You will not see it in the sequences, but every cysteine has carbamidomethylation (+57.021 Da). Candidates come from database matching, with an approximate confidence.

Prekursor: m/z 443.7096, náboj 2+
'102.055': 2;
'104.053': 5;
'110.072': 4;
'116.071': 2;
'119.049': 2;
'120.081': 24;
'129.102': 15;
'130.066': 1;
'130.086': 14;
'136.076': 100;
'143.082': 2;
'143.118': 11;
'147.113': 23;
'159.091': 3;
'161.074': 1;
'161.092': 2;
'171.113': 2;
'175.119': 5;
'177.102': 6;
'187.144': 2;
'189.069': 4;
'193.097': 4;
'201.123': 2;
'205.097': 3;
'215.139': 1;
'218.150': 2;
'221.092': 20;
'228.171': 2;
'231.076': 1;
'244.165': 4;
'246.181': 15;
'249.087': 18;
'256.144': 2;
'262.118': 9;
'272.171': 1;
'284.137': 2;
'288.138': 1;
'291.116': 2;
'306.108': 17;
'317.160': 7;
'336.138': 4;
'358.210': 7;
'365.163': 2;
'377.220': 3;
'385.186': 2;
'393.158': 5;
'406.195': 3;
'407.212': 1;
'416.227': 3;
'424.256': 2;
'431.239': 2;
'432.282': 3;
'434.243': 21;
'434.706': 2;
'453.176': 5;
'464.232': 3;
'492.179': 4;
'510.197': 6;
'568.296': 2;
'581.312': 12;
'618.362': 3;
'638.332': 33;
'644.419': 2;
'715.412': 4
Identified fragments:
104.053,imm(M)
120.081,imm(F)
129.102,y1-H2O
130.086,y1-NH3
136.076,imm(Y)
147.113,y1
161.074,GM-CO internal
177.102,GF-CO internal
189.069,GM internal
205.097,GF internal
221.092,a2
228.171,y2-H2O
231.076,b2-H2O
246.181,y2
249.087,b2
262.118,GFG internal
288.138,GMV internal
306.108,b3
336.138,FGM internal
377.220,y3
393.158,GFGM internal
434.243,y4
434.706,precursor-H2O^2+
453.176,b4
510.197,b5
581.312,y5
638.332,y6
Peptide call: [Formyl]-GYGFGMVK (confidence 90%)
Mass error: -0.9 ppm | Explained intensity: 77% | Cleavages seen: 6 of 7 | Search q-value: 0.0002 | Protein match: Non-selective voltage-gated ion channel VDAC3 (Vdac3, Q60931) | Observed mass: 885.405 Da | Order not fixed by the main ion series: G1-Y2

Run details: Taxon: Mus musculus. Experimental condition: genotype: wild type; material: skeletal muscle; extract: integral membrane fraction (carbonate-extracted); time: adult. Proteins were proteolysed with trypsin.